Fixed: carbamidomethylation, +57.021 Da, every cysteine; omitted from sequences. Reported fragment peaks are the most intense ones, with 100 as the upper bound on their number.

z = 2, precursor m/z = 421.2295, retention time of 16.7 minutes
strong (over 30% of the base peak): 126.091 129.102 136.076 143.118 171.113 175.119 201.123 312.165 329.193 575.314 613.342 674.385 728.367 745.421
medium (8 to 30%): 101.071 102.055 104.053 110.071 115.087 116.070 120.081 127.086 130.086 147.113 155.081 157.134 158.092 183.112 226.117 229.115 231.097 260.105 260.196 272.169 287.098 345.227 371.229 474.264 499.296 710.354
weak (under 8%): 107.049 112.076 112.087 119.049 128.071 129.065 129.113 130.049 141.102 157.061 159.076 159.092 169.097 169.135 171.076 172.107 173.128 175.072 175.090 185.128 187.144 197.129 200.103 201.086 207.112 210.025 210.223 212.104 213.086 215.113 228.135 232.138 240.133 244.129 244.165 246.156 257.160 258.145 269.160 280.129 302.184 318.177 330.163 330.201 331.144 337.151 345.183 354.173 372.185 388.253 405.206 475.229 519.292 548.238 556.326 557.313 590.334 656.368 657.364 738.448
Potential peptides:
* IDGGGIPGR (prob. 99%)
Elemental formula: C35H60N12O12
Monoisotopic mass: 840.4454 Da
Precursor mass error: -1.1 ppm
Explained intensity: 32%
Bonds covered: 7 of 8
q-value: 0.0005
Protein match: peptidylprolyl isomerase (PTTT1_LOCUS3562, A0A8J9RYM0)
Species: Phaeodactylum tricornutum
Order not fixed by the main ion series: G5-I6
Assigned peaks: 175.119 y(1); 232.138 y(2); 329.193 y(3); 499.296 y(5); 556.326 y(6); 613.342 y(7); 728.367 y(8); 229.115 b(2); 158.092 y(1)-NH3; 215.113 y(2)-NH3; 312.165 y(3)-NH3; 710.354 y(8)-H2O; 201.123 a(2); 258.145 a(3); 228.135 int(GGI); 287.098 int(DGGG); 112.087 imm. R-NH3; 129.113 imm. R

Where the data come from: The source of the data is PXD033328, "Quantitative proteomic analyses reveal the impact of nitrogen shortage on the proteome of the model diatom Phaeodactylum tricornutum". The specimen is from Phaeodactylum tricornutum. Experimental condition: strain: Pt1 CCMP2561; material: cells; time: 7 days. Proteins were subjected to digestion with trypsin. For these measurements the instrument was Q Exactive HF and fragmentation was done by HCD.